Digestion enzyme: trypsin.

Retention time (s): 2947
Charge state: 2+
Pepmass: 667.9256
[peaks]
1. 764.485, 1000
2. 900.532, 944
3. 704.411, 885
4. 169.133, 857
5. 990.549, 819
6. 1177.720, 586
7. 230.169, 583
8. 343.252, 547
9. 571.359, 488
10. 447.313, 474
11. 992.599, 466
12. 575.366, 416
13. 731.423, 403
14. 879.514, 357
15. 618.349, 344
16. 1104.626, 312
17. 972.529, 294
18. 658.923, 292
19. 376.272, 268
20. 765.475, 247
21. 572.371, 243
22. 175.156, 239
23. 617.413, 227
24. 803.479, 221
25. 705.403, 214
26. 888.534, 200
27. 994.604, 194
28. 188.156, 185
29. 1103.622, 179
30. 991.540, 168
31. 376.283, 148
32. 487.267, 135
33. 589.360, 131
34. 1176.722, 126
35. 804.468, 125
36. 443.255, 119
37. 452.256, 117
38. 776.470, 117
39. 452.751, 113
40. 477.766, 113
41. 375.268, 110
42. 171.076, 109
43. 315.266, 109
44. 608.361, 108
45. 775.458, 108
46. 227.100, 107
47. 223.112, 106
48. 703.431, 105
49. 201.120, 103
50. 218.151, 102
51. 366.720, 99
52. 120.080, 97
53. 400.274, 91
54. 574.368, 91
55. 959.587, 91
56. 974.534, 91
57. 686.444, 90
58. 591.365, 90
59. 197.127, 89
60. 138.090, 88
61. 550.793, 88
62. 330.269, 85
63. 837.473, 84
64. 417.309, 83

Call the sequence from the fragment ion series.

The 2+ precursor ion, m/z 667.9256, has neutral mass 1333.837 Da.

y series, C-terminal end first, starting from the mass of water plus a proton (19.018):
y1 376.272: +357.254 = K(+229.16)
y2 447.313: +71.041 = A
y4 617.413: +170.100 = a gap (could be A + V, or G + L/I, in either order)
y5 764.485: +147.072 = F
y6 879.514: +115.029 = D
y7 992.599: +113.085 = L/I
Remainder from the last y ion to MH+: 342.24 = L/I with the terminal +229.16

b series, N-terminal end first, starting from the mass of a proton (1.007):
b1 343.252: +342.245 = L/I with the terminal +229.16
b3 571.359: +228.107 = a gap (could be D + L/I, or E + V, or M + P, in either order)
b5 775.458: +204.099 = a gap (could be F + G, in either order)
b6 888.534: +113.076 = L/I
b7 959.587: +71.053 = A
Subtract the last b ion from the whole peptide (MH+, less water): 357.25 = K(+229.16)

From b 775.458, y 617.413 and the neutral mass: 57.02 = G

The spectrum is assigned to (tmt)-LIDFGIAK(tmt), calculated mass 1333.838 Da. Telling L from I takes more than these masses.

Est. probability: 0.99
Labelled peaks: 376.27: y1 | 447.31: y2 | 617.41: y4 | 764.49: y5 | 879.51: y6 | 992.60: y7 | 343.25: b1 | 571.36: b3 | 775.46: b5 | 888.53: b6 | 959.59: b7 | 658.92: precursor-18(2+) | 120.08: immonium F | 230.17: cleaved tag